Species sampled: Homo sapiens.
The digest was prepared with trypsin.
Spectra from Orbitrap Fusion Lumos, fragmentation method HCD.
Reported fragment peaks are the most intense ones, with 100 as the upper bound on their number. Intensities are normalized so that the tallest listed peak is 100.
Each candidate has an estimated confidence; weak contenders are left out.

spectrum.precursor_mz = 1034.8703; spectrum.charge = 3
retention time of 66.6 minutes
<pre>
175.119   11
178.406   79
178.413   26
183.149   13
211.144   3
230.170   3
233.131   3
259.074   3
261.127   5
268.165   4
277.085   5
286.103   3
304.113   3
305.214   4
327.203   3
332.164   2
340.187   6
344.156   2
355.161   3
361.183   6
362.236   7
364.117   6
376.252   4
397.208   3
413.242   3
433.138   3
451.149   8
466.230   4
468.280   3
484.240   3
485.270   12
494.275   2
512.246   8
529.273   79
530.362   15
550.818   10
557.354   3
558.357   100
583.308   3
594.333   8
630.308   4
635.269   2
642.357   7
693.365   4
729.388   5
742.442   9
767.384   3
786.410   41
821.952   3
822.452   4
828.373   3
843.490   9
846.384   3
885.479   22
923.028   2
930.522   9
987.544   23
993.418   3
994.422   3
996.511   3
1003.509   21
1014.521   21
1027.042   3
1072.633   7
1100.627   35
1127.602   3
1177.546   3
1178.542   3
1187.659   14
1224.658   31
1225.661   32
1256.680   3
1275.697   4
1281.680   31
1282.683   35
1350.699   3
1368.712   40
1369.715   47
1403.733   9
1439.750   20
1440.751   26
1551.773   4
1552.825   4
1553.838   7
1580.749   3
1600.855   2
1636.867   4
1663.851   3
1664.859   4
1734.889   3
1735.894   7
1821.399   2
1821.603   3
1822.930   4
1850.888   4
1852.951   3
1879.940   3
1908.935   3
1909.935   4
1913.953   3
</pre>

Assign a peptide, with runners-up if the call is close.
{"[TMTpro]-GPVPSTSGISSEM[Oxidation]LASGPIEVGSLPAGER": "firm, 99%"}

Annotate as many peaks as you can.
558.357: b3
529.273: y5
1369.715: y14 iso1
786.410: y8
1368.712: y14
1282.683: y13 iso1
1100.627: b9
1225.661: y12 iso1
1281.680: y13
1224.658: y12
1440.751: y15 iso1
987.544: b8
885.479: y9
1014.521: y10
1439.750: y15
530.362: a3
1187.659: b10
183.149: int(PI-CO)
175.119: y1
930.522: b7
1403.733: b12
742.442: b5
843.490: b6
512.246: y5-NH3
451.149: int(SSEM[Oxidation])
1072.633: a9
642.357: y6
1553.838: y16 iso1
362.236: b1
1735.894: b15 iso1
361.183: y3
340.187: int(PIE)
364.117: int(SEM[Oxidation])
729.388: y7
277.085: int(EM[Oxidation])
261.127: int(M[Oxidation]L)
1664.859: b14 iso1
1552.825: y16
268.165: int(GPI)
305.214: cleaved tag
1734.889: b15
259.074: int(EM[Oxidation]-H2O)
397.208: int(GPIE)
583.308: int(PIEVGS)
211.144: int(PI)
355.161: int(PAGE)
1350.699: y14-H2O
1663.851: b14
286.103: int(SSE-H2O)
1127.602: y11
1256.680: b11-H2O
996.511: y10-H2O
233.131: int(M[Oxidation]L-CO)
304.113: int(SSE)
332.164: int(M[Oxidation]LA)
344.156: y3-NH3

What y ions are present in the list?
y1, y3, y5, y6, y7, y8, y9, y10, y11, y12, y13, y14, y15 and y16.

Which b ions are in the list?
b1, b3, b5, b6, b7, b8, b9, b10, b12, b14 and b15.

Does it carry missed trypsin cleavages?
The peptide contains none.

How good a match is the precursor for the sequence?
With a calculated m/z of 1034.8698, the error comes to +0.5 ppm.